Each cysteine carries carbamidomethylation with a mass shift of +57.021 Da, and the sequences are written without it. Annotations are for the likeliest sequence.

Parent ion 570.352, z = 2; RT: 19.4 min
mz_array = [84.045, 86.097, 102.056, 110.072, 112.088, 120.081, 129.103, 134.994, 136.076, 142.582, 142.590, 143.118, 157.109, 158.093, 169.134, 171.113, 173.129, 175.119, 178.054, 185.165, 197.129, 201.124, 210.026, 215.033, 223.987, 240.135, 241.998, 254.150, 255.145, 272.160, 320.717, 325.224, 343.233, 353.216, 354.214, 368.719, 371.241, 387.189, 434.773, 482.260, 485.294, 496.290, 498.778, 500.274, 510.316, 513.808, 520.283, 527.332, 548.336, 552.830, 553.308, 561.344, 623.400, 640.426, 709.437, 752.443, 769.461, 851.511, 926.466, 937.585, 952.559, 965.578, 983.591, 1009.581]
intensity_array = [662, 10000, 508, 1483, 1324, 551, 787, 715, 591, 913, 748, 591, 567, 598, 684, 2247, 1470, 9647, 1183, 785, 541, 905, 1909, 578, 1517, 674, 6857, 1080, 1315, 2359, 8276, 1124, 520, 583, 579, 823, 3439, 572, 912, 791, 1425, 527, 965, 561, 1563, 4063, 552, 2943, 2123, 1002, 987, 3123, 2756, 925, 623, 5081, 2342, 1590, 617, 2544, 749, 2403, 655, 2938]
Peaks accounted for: y1 +R 175.12, y3 +PV 371.24, y5 +IR 640.43, y5^2+ 320.72, y7^2+ +VE 434.77, y8^2+ +T 485.29, y9^2+ +G 513.81, b2 +IG 171.11, b3 +T 272.16, b5 +VE 500.27, b7 +IR 769.46, b9 +PV 965.58, y1-H2O 157.11, y1-NH3 158.09, y3-NH3 354.21, y4-NH3 510.32, y5-NH3 623.40, y7-NH3 851.51, y8-NH3 952.56, y9-NH3 1009.58, b3-H2O 254.15, b4-H2O 353.22, b5-H2O 482.26, a2 143.12, a9 937.59, precursor-H2O^2+ 561.34, internal PV-CO 169.13, internal TV-CO 173.13, internal PV 197.13, internal TV 201.12, internal GTVE 387.19, internal EIRP 496.29, imm(E-H2O) 84.05, imm(L/I) 86.10, imm(E) 102.06, imm(R-NH3) 112.09
Putative IDs:
1. IGTVEIRPVR (99%)
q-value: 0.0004
Protein: YCII-related domain-containing protein (NITINOP_1531, A0A0S4KTL1)
Organism: Candidatus Nitrospira

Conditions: The sample was prepared from Candidatus Nitrospira inopinata. Proteins were subjected to digestion with trypsin. Fragment spectra were generated by HCD and measured on Q Exactive HF.